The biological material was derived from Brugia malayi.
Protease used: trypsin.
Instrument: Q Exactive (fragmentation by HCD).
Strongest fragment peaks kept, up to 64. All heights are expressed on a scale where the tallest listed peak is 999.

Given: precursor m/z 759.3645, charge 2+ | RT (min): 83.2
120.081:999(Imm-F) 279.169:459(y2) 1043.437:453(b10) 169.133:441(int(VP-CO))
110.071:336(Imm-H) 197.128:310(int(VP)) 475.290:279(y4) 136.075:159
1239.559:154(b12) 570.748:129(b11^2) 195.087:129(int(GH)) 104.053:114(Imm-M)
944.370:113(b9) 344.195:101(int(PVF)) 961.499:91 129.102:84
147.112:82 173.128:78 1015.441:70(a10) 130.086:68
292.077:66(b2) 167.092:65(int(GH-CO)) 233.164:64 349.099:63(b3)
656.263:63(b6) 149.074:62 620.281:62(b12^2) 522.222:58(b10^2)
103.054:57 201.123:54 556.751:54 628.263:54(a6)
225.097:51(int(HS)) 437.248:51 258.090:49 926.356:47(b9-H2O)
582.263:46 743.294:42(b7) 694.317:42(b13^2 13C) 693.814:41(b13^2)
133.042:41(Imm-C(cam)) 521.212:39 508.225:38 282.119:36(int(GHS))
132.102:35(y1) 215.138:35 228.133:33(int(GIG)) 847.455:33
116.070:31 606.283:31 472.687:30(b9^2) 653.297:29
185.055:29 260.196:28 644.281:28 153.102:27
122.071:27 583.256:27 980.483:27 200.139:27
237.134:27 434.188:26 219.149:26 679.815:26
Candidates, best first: {"MC[Carbamidomethyl]GIGHSSNVPVFI": "99%"}
Modifications: carbamidomethylation on C2
Chemical formula: C66H104N18O19S2
Monoisotopic mass: 1516.7167 Da
Error: -1.5 ppm
Share of listed intensity explained: 76%
Measured neutral mass: 1516.714 Da
Termini: one end was not made by the enzyme
Stretches of unproven order: M1-C2, I4-H6, S8-N9